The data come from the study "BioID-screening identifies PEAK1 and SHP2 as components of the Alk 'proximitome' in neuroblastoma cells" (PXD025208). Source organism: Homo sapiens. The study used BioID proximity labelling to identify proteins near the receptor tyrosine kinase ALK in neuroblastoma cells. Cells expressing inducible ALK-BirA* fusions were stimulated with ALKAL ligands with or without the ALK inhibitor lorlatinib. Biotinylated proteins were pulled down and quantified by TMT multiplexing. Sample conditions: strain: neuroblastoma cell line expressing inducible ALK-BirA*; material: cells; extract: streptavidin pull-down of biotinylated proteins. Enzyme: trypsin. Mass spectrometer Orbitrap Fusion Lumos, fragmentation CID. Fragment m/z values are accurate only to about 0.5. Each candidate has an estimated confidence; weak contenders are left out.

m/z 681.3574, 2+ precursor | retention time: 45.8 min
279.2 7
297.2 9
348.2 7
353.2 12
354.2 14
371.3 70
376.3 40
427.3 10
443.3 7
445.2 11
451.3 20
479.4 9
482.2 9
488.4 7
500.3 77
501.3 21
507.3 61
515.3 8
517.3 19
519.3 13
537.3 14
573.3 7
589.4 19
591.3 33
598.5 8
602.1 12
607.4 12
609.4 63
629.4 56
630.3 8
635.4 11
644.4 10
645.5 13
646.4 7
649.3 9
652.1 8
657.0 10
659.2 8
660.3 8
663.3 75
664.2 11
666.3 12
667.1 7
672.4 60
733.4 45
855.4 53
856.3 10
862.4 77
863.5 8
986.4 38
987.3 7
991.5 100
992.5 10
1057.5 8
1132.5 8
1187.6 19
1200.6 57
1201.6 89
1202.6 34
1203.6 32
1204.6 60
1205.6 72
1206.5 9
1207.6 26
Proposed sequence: (tmtpro)-AMPEEEPVR
Conf.: firm, 99%
PTMs: a TMTpro tag on the N-terminus
Elemental formula: C52[13C]7H97N13[15N]2O19S
Monoisotopic mass: 1360.6981 Da
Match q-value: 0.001
Protein match: Probable ATP-dependent RNA helicase DDX27 (DDX27, Q96GQ7)
Residues: 695-703
Organism: Homo sapiens
Peak identities:
279.2 7 ?
297.2 9 ?
348.2 7 a1
353.2 12 y3-H2O
354.2 14 y3-NH3
371.3 70 y3
376.3 40 b1
427.3 10 ?
443.3 7 ?
445.2 11 ?
451.3 20 ?
479.4 9 a2
482.2 9 y4-H2O
488.4 7 ?
500.3 77 y4
501.3 21 y4 M+1
507.3 61 b2
515.3 8 ?
517.3 19 ?
519.3 13 ?
537.3 14 ?
573.3 7 ?
589.4 19 ?
591.3 33 ?
598.5 8 ?
602.1 12 ?
607.4 12 ?
609.4 63 ?
629.4 56 y5
630.3 8 y5 M+1
635.4 11 ?
644.4 10 ?
645.5 13 ?
646.4 7 ?
649.3 9 ?
652.1 8 ?
657.0 10 ?
659.2 8 ?
660.3 8 ?
663.3 75 ?
664.2 11 ?
666.3 12 ?
667.1 7 ?
672.4 60 parent-H2O²⁺
733.4 45 b4
855.4 53 y7
856.3 10 y7 M+1
862.4 77 b5
863.5 8 b5 M+1
986.4 38 y8
987.3 7 y8 M+1
991.5 100 b6
992.5 10 b6 M+1
1057.5 8 ?
1132.5 8 ?
1187.6 19 b8
1200.6 57 ?
1201.6 89 ?
1202.6 34 ?
1203.6 32 ?
1204.6 60 ?
1205.6 72 ?
1206.5 9 ?
1207.6 26 ?